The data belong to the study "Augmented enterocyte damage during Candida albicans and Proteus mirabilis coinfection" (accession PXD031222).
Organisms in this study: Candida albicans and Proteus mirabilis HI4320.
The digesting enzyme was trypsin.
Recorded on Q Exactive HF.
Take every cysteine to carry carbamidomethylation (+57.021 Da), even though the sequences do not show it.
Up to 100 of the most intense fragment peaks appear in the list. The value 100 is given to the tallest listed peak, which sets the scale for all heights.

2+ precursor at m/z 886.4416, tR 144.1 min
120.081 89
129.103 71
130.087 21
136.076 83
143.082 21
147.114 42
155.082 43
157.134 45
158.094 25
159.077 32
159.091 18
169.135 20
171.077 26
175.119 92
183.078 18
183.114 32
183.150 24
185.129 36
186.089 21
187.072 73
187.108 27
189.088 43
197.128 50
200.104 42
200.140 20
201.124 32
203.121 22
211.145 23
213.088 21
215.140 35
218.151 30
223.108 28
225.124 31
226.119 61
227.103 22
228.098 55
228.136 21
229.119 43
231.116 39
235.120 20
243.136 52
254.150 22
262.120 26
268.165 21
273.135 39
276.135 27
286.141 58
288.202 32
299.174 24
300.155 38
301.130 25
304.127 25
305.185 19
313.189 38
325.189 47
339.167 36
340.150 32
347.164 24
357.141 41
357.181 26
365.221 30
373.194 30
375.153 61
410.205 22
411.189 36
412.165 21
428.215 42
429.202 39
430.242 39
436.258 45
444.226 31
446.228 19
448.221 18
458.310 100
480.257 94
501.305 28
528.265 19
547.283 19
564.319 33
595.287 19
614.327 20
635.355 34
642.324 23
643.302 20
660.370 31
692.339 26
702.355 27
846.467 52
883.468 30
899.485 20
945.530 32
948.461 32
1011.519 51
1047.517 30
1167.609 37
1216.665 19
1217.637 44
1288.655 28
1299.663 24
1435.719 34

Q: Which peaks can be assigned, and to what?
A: Imm-F at 120.081, y1-18 at 129.103, y1-17 at 130.087, y1 at 147.114, b2-18 at 171.077, b2 at 189.088, y2-18 at 200.140, y2-17 at 201.124, y2 at 218.151, b3-18 at 228.098, VGA internal at 228.136, GEV internal at 286.141, b4-18 at 357.141, y3 at 365.221, b4 at 375.153, y4 at 436.258, TFAQ internal at 448.221, y5 at 564.319, y6 at 635.355, y8 at 883.468

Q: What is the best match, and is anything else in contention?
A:
#1 STGEVMGVGATFAQAFAK (prob. 0.99)
Likely interfering peptide: IAQFNVVSEAHNEGTIVSVSDGIIR/3 at m/z 885.79, with y1 at 175.119, b2 at 185.129, y2 at 288.202, b3 at 313.189, y4 at 458.310, y6 at 660.370, y8 at 846.467